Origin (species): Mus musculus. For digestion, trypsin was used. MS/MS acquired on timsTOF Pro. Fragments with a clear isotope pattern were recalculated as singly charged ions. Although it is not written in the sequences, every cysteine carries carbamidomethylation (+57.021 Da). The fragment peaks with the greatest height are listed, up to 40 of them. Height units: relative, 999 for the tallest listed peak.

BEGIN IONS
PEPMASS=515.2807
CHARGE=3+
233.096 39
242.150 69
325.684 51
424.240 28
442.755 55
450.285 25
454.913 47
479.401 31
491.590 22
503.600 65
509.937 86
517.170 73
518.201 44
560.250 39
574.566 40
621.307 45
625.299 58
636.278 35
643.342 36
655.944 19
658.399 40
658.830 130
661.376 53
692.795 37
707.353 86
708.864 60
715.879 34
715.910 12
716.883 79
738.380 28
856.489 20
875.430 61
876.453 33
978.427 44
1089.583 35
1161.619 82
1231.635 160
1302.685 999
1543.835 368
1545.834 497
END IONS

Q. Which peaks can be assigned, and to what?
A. {"242.150": "b2", "625.299": "y5", "643.342": "y11-NH3 2+", "707.353": "y12-NH3 2+", "715.879": "y12 2+", "738.380": "y6", "875.430": "y7", "1089.583": "y8", "1231.635": "y10", "1302.685": "y11", "1543.835": "parent"}

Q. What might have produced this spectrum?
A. LQAAAK(hib)HIADTYR 90%

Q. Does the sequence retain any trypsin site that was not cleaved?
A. Missed sites: 0.

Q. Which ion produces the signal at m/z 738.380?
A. m/z 738.380 corresponds to y6, i.e. the last 6 residues (IADTYR), charge 1+.

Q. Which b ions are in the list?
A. b2.